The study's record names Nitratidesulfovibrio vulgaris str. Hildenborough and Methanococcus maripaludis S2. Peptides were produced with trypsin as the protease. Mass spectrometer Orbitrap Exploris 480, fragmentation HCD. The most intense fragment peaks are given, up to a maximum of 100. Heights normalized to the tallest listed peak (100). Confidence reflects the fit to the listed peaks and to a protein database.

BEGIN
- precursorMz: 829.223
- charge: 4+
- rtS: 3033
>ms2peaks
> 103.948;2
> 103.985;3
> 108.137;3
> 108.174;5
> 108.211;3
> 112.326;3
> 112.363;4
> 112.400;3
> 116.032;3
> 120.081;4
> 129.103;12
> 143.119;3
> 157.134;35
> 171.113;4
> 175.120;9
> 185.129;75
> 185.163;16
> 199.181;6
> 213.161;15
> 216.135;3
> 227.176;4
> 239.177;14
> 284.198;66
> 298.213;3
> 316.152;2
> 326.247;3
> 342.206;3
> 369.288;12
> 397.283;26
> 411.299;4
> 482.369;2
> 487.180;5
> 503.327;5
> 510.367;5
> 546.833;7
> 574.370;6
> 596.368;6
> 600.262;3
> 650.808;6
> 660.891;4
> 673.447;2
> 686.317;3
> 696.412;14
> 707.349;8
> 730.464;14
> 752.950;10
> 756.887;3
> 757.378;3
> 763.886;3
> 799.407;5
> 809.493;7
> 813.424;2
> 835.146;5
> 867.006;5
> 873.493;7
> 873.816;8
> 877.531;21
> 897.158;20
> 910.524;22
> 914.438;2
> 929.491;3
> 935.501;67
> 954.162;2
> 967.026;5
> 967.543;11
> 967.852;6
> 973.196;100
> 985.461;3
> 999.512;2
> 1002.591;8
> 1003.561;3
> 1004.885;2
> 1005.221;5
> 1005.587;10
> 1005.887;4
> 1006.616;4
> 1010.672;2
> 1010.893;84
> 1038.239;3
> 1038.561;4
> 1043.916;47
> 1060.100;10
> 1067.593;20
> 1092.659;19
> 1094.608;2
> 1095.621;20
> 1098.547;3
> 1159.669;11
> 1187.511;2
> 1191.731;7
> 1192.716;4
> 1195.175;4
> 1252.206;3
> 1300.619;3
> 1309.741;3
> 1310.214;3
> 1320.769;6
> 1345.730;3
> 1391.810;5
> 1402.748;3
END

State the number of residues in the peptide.
32 amino acid residues.

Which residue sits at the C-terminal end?
Arginine, symbol R.

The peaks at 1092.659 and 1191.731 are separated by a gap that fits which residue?
The interval measures 99.072 and matches valine (V), residue mass 99.068.

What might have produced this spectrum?
LAVLIDADNAKADAISDLLAEVSKFGVATVKR
Match confidence: 99%
Other candidates: none

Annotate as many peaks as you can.
y1 +R: 175.120
y4 +TVK: 503.327
y5 +A: 574.370
y6 +V: 673.447
y7 +G: 730.464
y8 +F: 877.531
y10 +SK: 1092.659
y10(2+): 546.833
y11 +V: 1191.731
y11(2+): 596.368
y12 +E: 1320.769
y12(2+): 660.891
y13 +A: 1391.810
y13(2+): 696.412
y14(2+) +L: 752.950
y15(2+) +L: 809.493
y16(2+) +D: 867.006
y17(2+) +S: 910.524
y19(2+) +AI: 1002.591
y20(2+) +D: 1060.100
y21(2+) +A: 1095.621
y22(2+) +K: 1159.669
y23(2+) +A: 1195.175
y24(2+) +N: 1252.206
y24(3+): 835.146
y26(3+) +AD: 897.158
y27(2+) +D: 1402.748
y27(3+): 935.501
y28(3+) +I: 973.196
y29(3+) +L: 1010.893
y30(3+) +V: 1043.916
y31(3+) +A: 1067.593
b2 +LA: 185.129
b3 +V: 284.198
b4 +L: 397.283
b5 +I: 510.367
a2: 157.134
a4: 369.288
a5: 482.369
int AV-28: 143.119
int AV: 171.113
int LI-28: 199.181
int VL: 213.161
int SK: 216.135
int LI: 227.176
int LLA: 298.213
int ISD: 316.152
int VLI: 326.247
int LID: 342.206
imm. F: 120.081

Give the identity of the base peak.
The peak at m/z 973.196 belongs to y28(3+), i.e. the last 28 residues (IDADNAKADAISDLLAEVSKFGVATVKR), charge 3+.

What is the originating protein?
HTH OST-type domain-containing protein (DVU_0091, Q72FX2, Nitratidesulfovibrio vulgaris), residues 3 to 34.

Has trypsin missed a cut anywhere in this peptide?
Yes: after K11, K24 and K31 (3 in all).

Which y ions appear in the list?
y1, y4, y5, y6, y7, y8, y10, y11, y12, y13, y14, y15, y16, y17, y19, y20, y21, y22, y23, y24, y26, y27, y28, y29, y30 and y31.